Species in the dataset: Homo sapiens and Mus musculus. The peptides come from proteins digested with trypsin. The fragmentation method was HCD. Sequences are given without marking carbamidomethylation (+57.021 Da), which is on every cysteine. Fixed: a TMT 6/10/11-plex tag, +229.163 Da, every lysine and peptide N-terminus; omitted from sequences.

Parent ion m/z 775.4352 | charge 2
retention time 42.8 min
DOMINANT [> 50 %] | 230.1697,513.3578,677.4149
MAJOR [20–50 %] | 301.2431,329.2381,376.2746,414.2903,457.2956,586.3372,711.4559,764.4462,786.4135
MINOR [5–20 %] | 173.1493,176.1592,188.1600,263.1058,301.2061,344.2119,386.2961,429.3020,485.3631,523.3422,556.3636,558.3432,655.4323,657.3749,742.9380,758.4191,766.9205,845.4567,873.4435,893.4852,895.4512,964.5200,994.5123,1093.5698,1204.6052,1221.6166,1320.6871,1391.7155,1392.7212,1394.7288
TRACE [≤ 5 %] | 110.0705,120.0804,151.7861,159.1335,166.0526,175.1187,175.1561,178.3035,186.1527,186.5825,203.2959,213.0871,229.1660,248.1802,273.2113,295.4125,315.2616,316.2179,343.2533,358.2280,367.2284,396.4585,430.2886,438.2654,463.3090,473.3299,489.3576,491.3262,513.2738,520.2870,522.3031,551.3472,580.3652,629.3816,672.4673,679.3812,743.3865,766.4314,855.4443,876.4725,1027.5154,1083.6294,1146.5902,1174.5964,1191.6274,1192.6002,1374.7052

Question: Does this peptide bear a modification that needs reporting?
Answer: Modifications to report: none.

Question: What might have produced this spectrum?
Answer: VQEAESPGFK
Est. probability: 0.99
Runners-up: -

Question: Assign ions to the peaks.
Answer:
230.1697: intact tag
677.4149: y4
376.2746: y1
329.2381: b1
457.2956: b2
786.4135: b5
586.3372: b3
764.4462: y5
301.2431: a1
873.4435: b6
657.3749: b4
964.5200: y7
1221.6166: y9
1093.5698: y8
558.3432: a3
758.4191: a5
893.4852: y6
845.4567: a6
429.3020: a2
523.3422: y2
1204.6052: y9-NH3
766.9205: precursor-NH3(2+)
629.3816: a4
855.4443: b6-H2O
766.4314: precursor-H2O(2+)
1027.5154: b8
580.3652: y3
1146.5902: a9
1174.5964: b9
876.4725: y6-NH3
120.0804: F immonium

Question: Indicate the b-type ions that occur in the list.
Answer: b1, b2, b3, b4, b5, b6, b8 and b9.